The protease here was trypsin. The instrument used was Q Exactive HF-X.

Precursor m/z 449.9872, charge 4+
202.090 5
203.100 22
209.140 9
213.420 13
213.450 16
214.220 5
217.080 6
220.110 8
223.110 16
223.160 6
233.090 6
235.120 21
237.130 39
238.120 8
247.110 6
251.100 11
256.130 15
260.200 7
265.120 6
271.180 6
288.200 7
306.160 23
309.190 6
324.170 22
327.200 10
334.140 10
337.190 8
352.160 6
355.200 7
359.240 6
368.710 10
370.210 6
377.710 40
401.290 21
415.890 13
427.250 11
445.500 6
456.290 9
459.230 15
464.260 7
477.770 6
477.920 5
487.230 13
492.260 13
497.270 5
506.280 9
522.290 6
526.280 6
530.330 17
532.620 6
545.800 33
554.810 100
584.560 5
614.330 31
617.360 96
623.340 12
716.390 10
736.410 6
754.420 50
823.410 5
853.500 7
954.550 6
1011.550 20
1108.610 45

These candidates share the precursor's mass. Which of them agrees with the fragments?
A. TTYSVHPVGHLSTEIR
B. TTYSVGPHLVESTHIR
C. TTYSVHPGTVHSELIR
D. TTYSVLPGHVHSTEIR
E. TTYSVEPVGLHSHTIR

Answer: C
Matches among the b and y ions: 11 for A, 8 for B, 21 for C, 6 for D and 6 for E.

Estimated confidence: very high
Assigned peaks:
| m/z | ion |
|---|---|
| 288.20 | y2 |
| 401.29 | y3 |
| 530.33 | y4 |
| 617.36 | y5 |
| 309.19 | y5++ |
| 754.42 | y6 |
| 377.71 | y6++ |
| 853.50 | y7 |
| 427.25 | y7++ |
| 954.55 | y8 |
| 477.77 | y8++ |
| 1011.55 | y9 |
| 506.28 | y9++ |
| 1108.61 | y10 |
| 554.81 | y10++ |
| 370.21 | y10+++ |
| 623.34 | y11++ |
| 415.89 | y11+++ |
| 716.39 | y13++ |
| 477.92 | y13+++ |
| 203.10 | b2 |
| 271.18 | y2-NH3 |
| 736.41 | y6-H2O |
| 368.71 | y6-H2O++ |
| 497.27 | y9-H2O++ |
| 545.80 | y10-H2O++ |
| 614.33 | y11-H2O++ |
| 217.08 | internal SE |
| 233.09 | internal YS-H2O |
| 235.12 | internal HP |
| 238.12 | internal PGT-H2O |
| 251.10 | internal YS |
| 256.13 | internal PGT |
| 265.12 | internal TY |
| 355.20 | internal PGTV |
| 487.23 | internal YSVH |
| 492.26 | internal PGTVH |